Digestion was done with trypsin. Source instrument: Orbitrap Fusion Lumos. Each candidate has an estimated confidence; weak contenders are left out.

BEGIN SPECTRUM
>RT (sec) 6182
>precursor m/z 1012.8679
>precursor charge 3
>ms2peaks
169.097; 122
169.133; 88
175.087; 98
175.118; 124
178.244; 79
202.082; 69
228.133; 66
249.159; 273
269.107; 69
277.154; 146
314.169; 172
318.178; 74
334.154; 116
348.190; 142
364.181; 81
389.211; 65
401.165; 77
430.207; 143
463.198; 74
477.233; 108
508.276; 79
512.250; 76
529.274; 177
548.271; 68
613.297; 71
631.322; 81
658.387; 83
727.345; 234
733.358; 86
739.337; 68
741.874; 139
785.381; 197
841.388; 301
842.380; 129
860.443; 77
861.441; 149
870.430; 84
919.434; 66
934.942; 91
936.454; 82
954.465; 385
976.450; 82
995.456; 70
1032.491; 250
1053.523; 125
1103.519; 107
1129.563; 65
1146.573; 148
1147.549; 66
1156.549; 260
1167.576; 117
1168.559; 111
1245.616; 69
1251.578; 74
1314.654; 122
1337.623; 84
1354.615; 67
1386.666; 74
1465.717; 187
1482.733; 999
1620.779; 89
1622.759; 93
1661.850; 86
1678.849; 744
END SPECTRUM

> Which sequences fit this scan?
YIAELAGNSNIVLPVPAFNVINGGSHAGNK (0.99)

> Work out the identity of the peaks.
- 169.097: int(PA)
- 202.082: int(NS)
- 228.133: int(NI)
- 249.159: a2+
- 277.154: b2+
- 314.169: int(IAE)
- 318.178: y3+
- 348.190: b3+
- 364.181: y8++
- 389.211: y4+
- 430.207: int(PAFN)
- 477.233: b4+
- 529.274: int(PAFNV)
- 613.297: y6+
- 727.345: y8+
- 733.358: y15-NH3++
- 741.874: y15++
- 841.388: y9+
- 919.434: b9+
- 936.454: y10-H2O+
- 954.465: y10+
- 1053.523: y11+
- 1129.563: b11-NH3+
- 1146.573: b11+
- 1167.576: y12+
- 1314.654: y13+
- 1465.717: y15-NH3+
- 1482.733: y15+
- 1661.850: y17-NH3+
- 1678.849: y17+

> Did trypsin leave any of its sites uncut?
No missed cleavages.

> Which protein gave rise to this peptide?
Enolase (g.32430, A0A1B6FWI2, Cuerna arida), residues 40 to 69.

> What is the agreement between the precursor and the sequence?
The theoretical m/z is 1012.8682, which gives an error of -0.3 ppm.